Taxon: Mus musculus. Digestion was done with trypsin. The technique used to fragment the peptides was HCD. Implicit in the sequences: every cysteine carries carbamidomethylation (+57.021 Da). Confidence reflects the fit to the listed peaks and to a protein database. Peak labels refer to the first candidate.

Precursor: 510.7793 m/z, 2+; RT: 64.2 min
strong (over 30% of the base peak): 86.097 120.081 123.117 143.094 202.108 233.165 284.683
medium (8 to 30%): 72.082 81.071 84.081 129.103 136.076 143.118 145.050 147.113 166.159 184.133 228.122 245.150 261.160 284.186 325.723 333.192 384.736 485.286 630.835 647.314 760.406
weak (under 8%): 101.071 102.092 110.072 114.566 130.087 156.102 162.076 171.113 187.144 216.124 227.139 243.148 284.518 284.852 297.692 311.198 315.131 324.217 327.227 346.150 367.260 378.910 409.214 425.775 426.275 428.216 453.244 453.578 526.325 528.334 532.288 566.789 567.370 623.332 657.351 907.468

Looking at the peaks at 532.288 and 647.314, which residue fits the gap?
The step is 115.026; aspartate (D) has residue mass 115.027 and matches it.

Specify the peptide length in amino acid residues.
Number of residues: 8.

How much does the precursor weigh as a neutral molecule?
First m/z − 1.00728, then × 2: 1019.544 Da.

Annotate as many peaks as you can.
{"imm K-NH3": 84.081, "imm L/I": 86.097, "imm Q": 101.071, "imm F": 120.081, "y1-H2O": 129.103, "y1-NH3": 130.087, "y1": 147.113, "a2": 233.165, "b2-H2O": 243.148, "b2": 261.160, "int DAQ": 315.131, "y2": 333.192, "int IDAQ": 428.216, "y4": 532.288, "y5": 647.314, "y6": 760.406, "y7": 907.468}

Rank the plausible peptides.
IFIDAQWK - confident

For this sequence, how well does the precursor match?
Since the calculated m/z is 510.7793, the error works out to 0.0 ppm.